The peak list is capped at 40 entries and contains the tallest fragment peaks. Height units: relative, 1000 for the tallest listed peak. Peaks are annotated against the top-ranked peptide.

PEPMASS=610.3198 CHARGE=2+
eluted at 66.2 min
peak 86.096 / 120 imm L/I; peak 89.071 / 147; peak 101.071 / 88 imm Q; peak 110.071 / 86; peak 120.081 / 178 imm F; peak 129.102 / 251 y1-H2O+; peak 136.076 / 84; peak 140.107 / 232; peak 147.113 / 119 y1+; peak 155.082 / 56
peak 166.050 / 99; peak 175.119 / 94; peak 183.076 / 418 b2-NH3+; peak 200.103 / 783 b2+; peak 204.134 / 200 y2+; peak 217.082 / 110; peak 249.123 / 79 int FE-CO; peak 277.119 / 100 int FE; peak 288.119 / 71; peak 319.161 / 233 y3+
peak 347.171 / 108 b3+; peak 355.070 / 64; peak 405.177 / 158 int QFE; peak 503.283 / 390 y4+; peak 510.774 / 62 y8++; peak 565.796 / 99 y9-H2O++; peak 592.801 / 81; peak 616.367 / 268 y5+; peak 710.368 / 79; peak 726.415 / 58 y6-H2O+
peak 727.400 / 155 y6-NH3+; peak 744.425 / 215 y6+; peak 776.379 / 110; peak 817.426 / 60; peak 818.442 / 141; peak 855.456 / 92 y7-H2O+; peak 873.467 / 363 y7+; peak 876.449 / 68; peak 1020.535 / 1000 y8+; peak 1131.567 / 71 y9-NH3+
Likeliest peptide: AQFEQLK[Propionyl]DGK (prob. 0.90)
Modifications: propionylation on K7 | Mass error: +0.5 ppm | Share of listed intensity explained: 78% | Bonds covered: 8 of 9 | Protein: Plectin (PLEC, Q15149) | Location: 3463-3472 | Organism: Homo sapiens | Residues the ladder does not order: A1-Q2

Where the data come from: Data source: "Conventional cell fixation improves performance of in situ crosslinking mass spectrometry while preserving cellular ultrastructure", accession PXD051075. Species in the dataset: Escherichia coli and Homo sapiens. Conditions of this sample: strain: A549; material: cells; treatment: no fixation; dose: 1 mM labeling reagent; time: 30 min labeling; medium: Ham's F-12K with 10% FBS. Digestion enzyme: trypsin. MS instrument: Orbitrap Eclipse | fragmentation: HCD.